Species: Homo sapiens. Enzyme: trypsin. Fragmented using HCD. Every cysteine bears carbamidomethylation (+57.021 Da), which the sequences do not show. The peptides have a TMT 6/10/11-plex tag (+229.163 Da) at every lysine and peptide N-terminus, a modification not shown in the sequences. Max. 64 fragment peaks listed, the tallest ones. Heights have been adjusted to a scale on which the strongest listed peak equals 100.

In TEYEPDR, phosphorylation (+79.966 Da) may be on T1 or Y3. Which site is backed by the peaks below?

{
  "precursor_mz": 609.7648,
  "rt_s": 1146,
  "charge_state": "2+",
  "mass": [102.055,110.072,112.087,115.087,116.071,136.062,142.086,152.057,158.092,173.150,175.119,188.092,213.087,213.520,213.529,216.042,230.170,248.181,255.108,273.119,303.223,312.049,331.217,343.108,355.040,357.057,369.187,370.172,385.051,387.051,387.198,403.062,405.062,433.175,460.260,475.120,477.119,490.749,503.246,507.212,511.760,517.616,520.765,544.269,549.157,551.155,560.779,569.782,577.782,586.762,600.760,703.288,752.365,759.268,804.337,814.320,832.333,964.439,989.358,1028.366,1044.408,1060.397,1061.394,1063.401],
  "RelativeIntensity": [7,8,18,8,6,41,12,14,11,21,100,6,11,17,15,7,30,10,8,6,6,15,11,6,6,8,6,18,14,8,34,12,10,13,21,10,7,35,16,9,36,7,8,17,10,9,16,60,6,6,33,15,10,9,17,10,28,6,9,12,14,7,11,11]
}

Y3 is the site: TEY(ph)EPDR. Agreement with b1 at 331.217, b2 at 460.260 and y5 at 759.268 is found for Y3 but not for T1.

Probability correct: 98%
Fragment ions: 102.06 imm(E) | 112.09 imm(R-NH3) | 158.09 y1-NH3 | 175.12 y1 | 216.04 imm(Y(ph)) | 230.17 intact tag | 273.12 y2-NH3 | 303.22 a1 | 331.22 b1 | 369.19 y3-H2O | 370.17 y3-NH3 | 387.20 y3 | 460.26 b2 | 560.78 precursor-H3PO4++ | 600.76 precursor-H2O++ | 703.29 b3 | 759.27 y5 | 804.34 a4 | 814.32 b4-H2O | 832.33 b4 | 1044.41 b6